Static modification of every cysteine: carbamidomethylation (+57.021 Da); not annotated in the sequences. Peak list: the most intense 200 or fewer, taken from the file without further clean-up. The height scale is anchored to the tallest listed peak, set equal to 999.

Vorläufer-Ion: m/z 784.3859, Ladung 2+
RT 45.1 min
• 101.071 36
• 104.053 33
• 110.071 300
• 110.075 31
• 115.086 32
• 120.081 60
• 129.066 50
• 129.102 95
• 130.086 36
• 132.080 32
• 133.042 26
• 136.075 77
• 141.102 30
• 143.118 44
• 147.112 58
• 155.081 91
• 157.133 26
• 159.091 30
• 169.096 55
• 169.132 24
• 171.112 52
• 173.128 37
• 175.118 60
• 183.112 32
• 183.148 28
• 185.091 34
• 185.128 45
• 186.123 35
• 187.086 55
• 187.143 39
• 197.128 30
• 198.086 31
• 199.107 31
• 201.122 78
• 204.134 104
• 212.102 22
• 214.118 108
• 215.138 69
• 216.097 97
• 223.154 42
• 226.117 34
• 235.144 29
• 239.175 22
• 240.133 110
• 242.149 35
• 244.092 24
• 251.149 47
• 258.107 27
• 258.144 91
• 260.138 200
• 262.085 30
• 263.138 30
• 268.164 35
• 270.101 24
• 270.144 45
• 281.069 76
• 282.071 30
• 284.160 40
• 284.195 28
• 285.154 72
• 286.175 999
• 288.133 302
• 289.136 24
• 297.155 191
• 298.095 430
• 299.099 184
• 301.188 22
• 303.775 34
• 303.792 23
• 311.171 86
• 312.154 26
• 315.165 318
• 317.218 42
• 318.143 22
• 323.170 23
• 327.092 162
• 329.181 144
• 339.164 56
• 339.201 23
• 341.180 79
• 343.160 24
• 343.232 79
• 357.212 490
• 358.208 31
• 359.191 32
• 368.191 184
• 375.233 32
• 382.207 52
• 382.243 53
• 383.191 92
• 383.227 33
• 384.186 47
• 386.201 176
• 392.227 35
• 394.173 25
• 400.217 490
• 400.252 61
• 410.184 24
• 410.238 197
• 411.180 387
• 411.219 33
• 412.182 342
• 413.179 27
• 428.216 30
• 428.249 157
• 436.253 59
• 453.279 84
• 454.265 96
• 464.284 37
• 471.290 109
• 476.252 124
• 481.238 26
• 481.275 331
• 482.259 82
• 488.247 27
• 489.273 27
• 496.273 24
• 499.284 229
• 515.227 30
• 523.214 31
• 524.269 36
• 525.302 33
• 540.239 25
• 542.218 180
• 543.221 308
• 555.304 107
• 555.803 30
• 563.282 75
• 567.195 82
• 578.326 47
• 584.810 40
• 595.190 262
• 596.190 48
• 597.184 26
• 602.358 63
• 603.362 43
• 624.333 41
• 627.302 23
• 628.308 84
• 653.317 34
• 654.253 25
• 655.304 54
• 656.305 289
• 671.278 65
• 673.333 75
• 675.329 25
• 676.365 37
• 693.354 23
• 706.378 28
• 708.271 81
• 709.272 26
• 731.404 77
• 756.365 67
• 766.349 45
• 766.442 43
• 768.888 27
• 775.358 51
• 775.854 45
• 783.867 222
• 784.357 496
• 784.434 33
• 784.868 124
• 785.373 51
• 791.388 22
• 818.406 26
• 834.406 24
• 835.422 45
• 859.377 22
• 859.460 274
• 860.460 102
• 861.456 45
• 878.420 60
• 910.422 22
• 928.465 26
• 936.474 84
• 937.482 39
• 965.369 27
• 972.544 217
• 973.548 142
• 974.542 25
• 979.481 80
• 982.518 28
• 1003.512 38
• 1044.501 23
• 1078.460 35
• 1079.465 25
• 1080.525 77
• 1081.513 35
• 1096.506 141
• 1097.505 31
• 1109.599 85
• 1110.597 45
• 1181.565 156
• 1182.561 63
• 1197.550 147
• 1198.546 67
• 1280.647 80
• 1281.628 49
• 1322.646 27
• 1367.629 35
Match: LSGLTCTEQNFIGK
ID confidence: fairly high, 90%
Mods: only the fixed ones; Elemental formula: C67H110N18O23S; Theoretical neutral mass: 1566.7712 Da; Mass error: -8.9 ppm; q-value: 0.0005; From protein: S-formylglutathione hydrolase (LOC116303122, A0A6P8IPS6); Precursor neutral mass: 1566.757 Da; Specificity: one end was not made by the enzyme; Residues the ladder does not order: L1-S2
Peak identities: 147.112 is y1 | 204.134 is y2 | 317.218 is y3 | 464.284 is y4 | 578.326 is y5 | 706.378 is y6 | 835.422 is y7 | 936.474 is y8 | 1096.506 is y9 | 1197.550 is y10 | 201.122 is b2 | 258.144 is b3 | 129.102 is y1-H2O | 130.086 is y1-NH3 | 186.123 is y2-H2O | 818.406 is y7-NH3 | 540.239 is y9-NH3^2 | 675.329 is y12-H2O^2 | 183.112 is b2-H2O | 240.133 is b3-H2O | 454.265 is b5-H2O | 173.128 is a2 | 101.071 is imm. Q | 120.081 is imm. F | 133.042 is imm. C(cam) | 937.482 is y8 13C | 1097.505 is y9 13C | 1198.546 is y10 13C

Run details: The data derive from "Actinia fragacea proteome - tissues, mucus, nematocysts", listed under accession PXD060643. The sample originates from Actinia fragacea. Experimental condition: extract: SDT buffer protein extract, trypsin digest. The digest was prepared with trypsin. These are HCD spectra acquired on Q Exactive HF.